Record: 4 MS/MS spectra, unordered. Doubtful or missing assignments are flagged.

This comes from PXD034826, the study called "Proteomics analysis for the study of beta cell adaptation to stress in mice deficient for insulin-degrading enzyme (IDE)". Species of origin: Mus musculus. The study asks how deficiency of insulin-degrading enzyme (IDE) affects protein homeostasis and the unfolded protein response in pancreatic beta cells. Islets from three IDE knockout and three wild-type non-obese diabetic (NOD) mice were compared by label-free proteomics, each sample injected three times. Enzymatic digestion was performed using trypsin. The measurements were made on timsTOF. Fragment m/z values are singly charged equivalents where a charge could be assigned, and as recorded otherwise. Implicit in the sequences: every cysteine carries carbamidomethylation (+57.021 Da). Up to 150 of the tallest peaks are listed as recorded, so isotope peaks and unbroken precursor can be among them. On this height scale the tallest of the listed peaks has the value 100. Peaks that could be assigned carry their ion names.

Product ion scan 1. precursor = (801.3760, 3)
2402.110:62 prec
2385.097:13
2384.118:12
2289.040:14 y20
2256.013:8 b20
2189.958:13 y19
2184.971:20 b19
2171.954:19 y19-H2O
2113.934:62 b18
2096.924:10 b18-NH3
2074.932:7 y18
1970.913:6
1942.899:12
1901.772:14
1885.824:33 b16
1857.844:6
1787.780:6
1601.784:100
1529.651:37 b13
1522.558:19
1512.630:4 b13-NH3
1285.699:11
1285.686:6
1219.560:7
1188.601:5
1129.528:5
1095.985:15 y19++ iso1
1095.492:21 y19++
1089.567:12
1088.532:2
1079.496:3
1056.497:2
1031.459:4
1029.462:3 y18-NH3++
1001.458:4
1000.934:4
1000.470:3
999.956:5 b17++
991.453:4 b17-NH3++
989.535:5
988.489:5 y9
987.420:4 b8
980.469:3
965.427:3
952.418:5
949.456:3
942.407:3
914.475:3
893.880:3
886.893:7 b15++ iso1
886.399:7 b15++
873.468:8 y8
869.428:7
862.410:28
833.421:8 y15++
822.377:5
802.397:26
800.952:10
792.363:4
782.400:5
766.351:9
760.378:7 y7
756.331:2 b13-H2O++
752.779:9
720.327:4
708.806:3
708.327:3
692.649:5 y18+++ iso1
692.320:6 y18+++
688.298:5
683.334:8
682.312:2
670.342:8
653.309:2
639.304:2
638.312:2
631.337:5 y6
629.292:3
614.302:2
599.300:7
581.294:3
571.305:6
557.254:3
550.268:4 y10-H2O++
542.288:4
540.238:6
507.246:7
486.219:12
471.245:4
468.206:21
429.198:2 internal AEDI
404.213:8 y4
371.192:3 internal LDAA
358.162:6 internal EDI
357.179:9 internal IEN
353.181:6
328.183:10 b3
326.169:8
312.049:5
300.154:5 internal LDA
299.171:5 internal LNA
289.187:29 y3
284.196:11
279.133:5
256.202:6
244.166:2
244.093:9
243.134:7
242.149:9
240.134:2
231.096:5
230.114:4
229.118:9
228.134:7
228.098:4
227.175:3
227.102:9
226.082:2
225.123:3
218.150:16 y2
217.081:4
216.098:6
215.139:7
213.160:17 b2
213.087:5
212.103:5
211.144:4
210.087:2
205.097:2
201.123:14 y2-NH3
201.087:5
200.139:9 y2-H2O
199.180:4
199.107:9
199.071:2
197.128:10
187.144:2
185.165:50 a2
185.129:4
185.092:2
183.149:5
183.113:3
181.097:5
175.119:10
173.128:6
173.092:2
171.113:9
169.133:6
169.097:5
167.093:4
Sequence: LVDDQQLHLNAEDIENLDAAK with a calcium ion in place of two protons (+37.947 Da) (unlocalised)
P(correct): 90%

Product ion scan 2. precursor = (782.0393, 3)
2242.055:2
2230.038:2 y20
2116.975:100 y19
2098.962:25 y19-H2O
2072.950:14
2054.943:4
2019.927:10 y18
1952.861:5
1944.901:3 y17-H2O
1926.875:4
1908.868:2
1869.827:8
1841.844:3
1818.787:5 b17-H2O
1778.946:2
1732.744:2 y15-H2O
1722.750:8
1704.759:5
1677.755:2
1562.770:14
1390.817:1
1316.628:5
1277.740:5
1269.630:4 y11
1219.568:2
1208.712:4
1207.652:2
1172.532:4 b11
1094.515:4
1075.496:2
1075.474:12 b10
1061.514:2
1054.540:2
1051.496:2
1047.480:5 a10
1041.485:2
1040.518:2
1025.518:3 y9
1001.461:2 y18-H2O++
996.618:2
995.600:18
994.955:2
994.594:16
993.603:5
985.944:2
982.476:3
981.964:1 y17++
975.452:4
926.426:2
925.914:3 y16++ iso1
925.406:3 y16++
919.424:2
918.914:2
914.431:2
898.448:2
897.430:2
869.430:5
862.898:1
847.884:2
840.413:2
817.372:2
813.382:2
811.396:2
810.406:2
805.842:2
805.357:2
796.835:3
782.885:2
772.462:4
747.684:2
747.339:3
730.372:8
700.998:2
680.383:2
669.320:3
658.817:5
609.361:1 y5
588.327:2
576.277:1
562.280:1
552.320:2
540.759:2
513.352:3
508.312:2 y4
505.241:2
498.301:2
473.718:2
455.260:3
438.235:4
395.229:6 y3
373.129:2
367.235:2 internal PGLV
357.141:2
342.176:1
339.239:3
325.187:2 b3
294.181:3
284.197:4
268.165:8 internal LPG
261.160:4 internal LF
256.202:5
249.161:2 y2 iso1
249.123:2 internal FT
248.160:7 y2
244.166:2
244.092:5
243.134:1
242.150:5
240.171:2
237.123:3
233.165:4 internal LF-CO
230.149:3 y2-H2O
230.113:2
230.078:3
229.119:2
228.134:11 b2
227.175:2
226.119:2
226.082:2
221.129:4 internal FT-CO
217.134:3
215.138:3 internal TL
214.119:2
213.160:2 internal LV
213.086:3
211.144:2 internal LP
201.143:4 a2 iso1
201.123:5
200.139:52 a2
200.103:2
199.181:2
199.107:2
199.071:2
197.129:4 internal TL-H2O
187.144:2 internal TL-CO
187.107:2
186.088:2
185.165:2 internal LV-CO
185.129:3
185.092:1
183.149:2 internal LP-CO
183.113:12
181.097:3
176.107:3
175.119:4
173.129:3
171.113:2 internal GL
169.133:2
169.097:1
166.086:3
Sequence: NLPGLVQEGEPFSEEATLFTK with a calcium ion in place of two protons (+37.947 Da) (unlocalised)
P(correct): 40%

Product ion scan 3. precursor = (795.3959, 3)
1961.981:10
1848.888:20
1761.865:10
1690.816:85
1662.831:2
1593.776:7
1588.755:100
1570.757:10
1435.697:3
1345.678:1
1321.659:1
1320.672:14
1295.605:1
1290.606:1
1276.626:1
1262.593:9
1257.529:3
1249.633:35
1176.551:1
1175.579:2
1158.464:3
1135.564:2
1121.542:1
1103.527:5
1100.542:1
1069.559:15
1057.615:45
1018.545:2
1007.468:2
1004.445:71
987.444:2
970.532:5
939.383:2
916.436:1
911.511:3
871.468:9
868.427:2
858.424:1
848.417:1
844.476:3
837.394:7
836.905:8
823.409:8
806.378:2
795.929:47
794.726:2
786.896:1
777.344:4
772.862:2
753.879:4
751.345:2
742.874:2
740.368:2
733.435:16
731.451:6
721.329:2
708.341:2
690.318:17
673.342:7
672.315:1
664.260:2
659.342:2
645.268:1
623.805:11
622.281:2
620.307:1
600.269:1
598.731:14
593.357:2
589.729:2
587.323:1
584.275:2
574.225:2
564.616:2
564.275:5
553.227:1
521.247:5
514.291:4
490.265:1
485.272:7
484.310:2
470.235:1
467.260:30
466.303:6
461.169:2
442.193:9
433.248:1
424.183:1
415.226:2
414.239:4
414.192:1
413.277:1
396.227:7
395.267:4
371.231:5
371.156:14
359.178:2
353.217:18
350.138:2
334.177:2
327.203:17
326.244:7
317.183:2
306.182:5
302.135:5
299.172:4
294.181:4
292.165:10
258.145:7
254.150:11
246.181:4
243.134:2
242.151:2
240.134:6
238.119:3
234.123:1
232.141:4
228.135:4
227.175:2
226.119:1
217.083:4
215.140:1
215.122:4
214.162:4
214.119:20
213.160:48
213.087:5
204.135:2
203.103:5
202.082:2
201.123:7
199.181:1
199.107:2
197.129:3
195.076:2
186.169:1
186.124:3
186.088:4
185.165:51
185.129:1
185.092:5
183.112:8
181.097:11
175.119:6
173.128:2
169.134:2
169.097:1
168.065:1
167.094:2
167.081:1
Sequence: unknown

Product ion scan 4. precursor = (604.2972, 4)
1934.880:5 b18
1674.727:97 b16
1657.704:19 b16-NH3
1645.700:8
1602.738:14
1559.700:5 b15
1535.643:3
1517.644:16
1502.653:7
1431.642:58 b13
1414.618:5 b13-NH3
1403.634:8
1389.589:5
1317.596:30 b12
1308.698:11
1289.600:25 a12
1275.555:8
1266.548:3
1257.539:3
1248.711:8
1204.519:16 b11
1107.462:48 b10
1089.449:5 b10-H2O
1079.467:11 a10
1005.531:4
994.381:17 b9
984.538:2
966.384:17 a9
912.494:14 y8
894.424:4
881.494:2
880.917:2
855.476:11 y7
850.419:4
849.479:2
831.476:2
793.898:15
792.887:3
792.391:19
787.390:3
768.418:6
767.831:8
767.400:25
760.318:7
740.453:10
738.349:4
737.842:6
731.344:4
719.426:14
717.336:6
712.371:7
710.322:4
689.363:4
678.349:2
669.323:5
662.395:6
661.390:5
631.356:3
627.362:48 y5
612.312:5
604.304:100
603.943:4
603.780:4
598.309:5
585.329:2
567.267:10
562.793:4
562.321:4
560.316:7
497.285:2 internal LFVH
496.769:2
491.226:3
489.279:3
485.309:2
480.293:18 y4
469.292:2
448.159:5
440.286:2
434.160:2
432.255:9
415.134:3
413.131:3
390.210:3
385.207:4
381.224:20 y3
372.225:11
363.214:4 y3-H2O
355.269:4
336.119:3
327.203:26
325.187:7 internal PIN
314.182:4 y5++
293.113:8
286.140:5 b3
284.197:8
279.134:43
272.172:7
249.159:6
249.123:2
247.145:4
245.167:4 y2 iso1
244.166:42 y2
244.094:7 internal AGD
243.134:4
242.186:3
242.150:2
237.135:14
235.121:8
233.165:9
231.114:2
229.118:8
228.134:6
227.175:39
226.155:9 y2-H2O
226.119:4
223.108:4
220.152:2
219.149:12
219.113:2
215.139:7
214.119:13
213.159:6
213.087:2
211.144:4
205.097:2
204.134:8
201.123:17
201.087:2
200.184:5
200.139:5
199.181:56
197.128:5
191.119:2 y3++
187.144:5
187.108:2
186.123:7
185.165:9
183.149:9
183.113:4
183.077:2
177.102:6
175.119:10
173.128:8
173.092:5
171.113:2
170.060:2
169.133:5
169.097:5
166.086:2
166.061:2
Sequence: GVEEGQEQVIPINAGDLFVHPK plus a calcium ion in place of two protons (+37.947 Da), site not determined
P(correct): 90%